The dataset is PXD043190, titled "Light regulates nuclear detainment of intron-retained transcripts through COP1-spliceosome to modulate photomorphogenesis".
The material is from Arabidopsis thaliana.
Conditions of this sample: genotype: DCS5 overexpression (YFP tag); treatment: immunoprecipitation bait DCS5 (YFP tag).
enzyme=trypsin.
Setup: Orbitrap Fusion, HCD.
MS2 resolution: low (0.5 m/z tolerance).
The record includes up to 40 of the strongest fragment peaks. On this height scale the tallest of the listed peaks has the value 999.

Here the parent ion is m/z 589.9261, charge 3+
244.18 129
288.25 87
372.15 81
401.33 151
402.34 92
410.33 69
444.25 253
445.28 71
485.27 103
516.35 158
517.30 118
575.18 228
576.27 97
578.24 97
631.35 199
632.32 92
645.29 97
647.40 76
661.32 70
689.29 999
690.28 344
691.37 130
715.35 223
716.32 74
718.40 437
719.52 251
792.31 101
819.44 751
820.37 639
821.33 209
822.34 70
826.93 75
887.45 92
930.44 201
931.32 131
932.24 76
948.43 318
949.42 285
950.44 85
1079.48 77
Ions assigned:
mz,ion
288.25,y2 +IR
401.33,y3 +L
516.35,y4 +D
631.35,y5 +D
718.40,y6 +S
819.44,y7 +T
410.33,y7++
948.43,y8 +E
1079.48,y9 +M
444.25,b4
575.18,b5 +M
689.29,b6 +N
930.44,y8-H2O
661.32,a6
445.28,b4 isotope
576.27,b5 isotope
632.32,y5 isotope
690.28,b6 isotope
719.52,y6 isotope
931.32,y8-H2O isotope
Candidates, best first:
  RGDDMNMETSDDLIR	almost certain
Chemical formula: C68H114N22O29S2
Theoretical neutral mass: 1766.7563 Da
Error: +0.1 ppm
Intensity explained: 64%
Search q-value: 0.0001
Neutral mass: 1766.756 Da